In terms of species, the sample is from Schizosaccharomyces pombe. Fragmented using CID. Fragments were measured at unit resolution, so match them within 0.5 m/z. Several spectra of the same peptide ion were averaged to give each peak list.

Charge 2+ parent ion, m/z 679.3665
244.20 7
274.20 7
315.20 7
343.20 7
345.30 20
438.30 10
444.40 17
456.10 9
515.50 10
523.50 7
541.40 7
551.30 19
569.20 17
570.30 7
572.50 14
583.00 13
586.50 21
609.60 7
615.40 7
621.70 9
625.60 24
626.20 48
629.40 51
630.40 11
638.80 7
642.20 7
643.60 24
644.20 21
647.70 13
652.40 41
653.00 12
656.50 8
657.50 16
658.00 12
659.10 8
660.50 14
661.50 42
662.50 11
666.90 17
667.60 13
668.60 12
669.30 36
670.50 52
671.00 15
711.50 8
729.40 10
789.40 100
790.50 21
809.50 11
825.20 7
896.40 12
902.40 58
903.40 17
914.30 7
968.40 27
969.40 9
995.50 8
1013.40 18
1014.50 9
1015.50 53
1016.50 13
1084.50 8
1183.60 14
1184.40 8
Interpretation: GEGVLLC[+57.0215]GGAVAVR
Est. probability: 0.99
Other possibilities: -
Modified residues: carbamidomethylation on C7 | Explained intensity: 56% | Bonds covered: 12 of 13 | From protein: Cleavage factor two protein 2 (cft2, O74740) | Order not shown by the fragments: G1-E2
Peak identities: 244.20 is b3, 274.20 is y2, 343.20 is b4, 345.30 is y3, 438.30 is b5-H2O, 444.40 is y4, 456.10 is b5, 515.50 is y5, 541.40 is a6, 551.30 is b6-H2O, 569.20 is b6, 570.30 is b6 isotope, 572.50 is y6, 586.50 is y12++, 629.40 is y7, 630.40 is y7 isotope, 670.50 is parent-H2O++, 729.40 is b7, 789.40 is y8, 790.50 is y8 isotope, 825.20 is b9-H2O, 896.40 is b10-H2O, 902.40 is y9, 903.40 is y9 isotope, 914.30 is b10, 995.50 is b11-H2O, 1013.40 is b11, 1014.50 is b11 isotope, 1015.50 is y10, 1016.50 is y10 isotope, 1084.50 is b12, 1183.60 is b13, 1184.40 is b13 isotope